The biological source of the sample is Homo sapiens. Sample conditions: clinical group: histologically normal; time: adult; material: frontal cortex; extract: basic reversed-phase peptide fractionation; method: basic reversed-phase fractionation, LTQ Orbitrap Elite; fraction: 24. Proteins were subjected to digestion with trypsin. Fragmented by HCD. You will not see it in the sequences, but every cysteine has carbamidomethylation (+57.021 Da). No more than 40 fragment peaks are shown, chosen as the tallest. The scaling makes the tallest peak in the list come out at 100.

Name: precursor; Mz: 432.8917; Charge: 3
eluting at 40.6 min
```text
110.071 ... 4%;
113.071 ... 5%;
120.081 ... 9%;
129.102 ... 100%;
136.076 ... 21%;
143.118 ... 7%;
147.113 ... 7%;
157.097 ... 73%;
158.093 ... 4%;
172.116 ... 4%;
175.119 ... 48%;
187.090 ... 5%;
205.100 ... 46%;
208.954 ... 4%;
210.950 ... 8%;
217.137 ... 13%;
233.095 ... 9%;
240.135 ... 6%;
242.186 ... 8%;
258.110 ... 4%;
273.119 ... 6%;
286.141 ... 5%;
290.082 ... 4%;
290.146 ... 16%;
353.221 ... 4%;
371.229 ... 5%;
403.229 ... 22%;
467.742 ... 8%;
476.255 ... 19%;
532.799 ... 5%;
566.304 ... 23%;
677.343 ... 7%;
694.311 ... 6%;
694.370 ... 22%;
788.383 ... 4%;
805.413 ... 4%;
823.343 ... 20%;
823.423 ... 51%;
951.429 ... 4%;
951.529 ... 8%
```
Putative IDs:
  TMLKEQYIDR [0.99]
Modifications: none | Molecular formula: C56H93N15O18S | Theoretical neutral mass: 1295.6544 Da | Bond coverage: 6 of 9 | Species: Homo sapiens | Precursor neutral mass: 1295.653 Da | Order taken from the database: T1-M2, K4-Q6
Fragment matches: Y immonium 136.076 | y1-NH3 158.093 | y1 175.119 | a2 205.100 | b2 233.095 | y2-NH3 273.119 | y2 290.146 | int. LKE-H2O 353.221 | int. LKE 371.229 | y3 403.229 | y7-NH3++ 467.742 | y7++ 476.255 | y8++ 532.799 | y4 566.304